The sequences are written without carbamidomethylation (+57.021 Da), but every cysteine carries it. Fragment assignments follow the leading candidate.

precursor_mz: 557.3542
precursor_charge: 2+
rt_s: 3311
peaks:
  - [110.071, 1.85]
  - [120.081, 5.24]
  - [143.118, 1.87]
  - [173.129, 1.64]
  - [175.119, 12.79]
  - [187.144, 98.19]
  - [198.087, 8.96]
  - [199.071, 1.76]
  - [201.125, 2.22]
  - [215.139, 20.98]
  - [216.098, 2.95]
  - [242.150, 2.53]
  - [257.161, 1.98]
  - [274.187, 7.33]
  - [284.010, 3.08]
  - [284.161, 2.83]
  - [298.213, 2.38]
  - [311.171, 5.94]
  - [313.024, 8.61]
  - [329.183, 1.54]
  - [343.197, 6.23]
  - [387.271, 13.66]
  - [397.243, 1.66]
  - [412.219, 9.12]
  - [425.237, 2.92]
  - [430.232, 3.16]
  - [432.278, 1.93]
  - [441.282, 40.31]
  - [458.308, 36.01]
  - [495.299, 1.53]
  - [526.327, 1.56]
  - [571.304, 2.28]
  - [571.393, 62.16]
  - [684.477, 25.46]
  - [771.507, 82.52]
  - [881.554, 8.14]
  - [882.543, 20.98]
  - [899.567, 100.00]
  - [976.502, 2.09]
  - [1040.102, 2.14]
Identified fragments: 175.119 y1 | 274.187 y2 | 387.271 y3 | 458.308 y4 | 571.393 y5 | 684.477 y6 | 771.507 y7 | 899.567 y8 | 215.139 b2 | 343.197 b3 | 430.232 b4 | 257.161 y2-NH3 | 441.282 y4-NH3 | 881.554 y8-H2O | 882.543 y8-NH3 | 412.219 b4-H2O | 187.144 a2 | 173.129 SI-CO internal | 198.087 QS-H2O internal | 201.125 SI internal | 216.098 QS internal | 242.150 LQ internal | 298.213 ILA internal | 311.171 LQS-H2O internal | 329.183 LQS internal
Leading candidate: TLQSILAIVR, 99%
Molecular formula: C50H92N14O14 | Calculated mass: 1112.6917 Da | Precursor error: +1.9 ppm | Share of listed intensity explained: 93% | Cleavages seen: 8 of 9 | Source protein: Guanine nucleotide-binding protein G(t) subunit alpha-1 (GNAT1, P11488) | Location: 73-82 | Protein's organism: Homo sapiens | Neutral mass: 1112.694 Da

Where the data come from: The analysed material came from Homo sapiens. Peptide fragmentation: HCD.